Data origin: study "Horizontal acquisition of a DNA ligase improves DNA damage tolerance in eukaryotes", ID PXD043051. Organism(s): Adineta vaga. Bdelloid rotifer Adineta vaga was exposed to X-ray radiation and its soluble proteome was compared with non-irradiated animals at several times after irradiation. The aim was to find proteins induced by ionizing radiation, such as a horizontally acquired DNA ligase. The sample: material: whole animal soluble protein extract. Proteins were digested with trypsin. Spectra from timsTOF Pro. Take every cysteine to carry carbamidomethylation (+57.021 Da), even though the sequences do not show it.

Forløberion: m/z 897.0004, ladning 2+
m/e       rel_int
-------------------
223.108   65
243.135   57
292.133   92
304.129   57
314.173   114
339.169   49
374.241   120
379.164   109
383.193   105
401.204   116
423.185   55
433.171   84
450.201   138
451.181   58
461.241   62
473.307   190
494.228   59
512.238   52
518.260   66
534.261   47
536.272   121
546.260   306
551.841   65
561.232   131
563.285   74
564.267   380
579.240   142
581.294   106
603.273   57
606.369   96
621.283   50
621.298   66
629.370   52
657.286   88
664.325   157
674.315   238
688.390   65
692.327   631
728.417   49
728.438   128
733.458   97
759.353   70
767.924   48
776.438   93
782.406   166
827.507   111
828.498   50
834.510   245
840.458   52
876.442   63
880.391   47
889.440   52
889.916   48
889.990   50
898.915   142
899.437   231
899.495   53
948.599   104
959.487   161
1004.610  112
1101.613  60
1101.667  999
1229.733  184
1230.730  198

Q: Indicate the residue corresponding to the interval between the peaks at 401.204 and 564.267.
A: Delta = 163.063; match: tyrosine (Y) (residue mass 163.063).

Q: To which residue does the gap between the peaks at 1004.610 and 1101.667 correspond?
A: Gap 97.057: proline (P), residue mass 97.053.

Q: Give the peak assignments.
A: 243.135: b2, 314.173: b3, 374.241: y3, 379.164: int(SYQ), 383.193: b4-H2O, 401.204: b4, 450.201: int(ASYQ), 451.181: int(EASY), 473.307: y4, 536.272: a5, 546.260: b5-H2O, 564.267: b5, 606.369: y11-H2O++, 629.370: int(PGITFI), 674.315: b6-H2O, 688.390: y12-NH3++, 692.327: b6, 733.458: y6, 834.510: y7, 840.458: y15++, 959.487: b9, 1004.610: y9, 1101.667: y10, 1229.733: y11, 1230.730: y11 M+1

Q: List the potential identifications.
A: LEASYQPGITFIVVQK - confident, 99%

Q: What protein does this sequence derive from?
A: Protein argonaute-1 (EDS130_LOCUS2911, A0A813Q6S3, Adineta ricciae), residues 2081 to 2096; the same sequence is also encoded elsewhere (other genes: 15).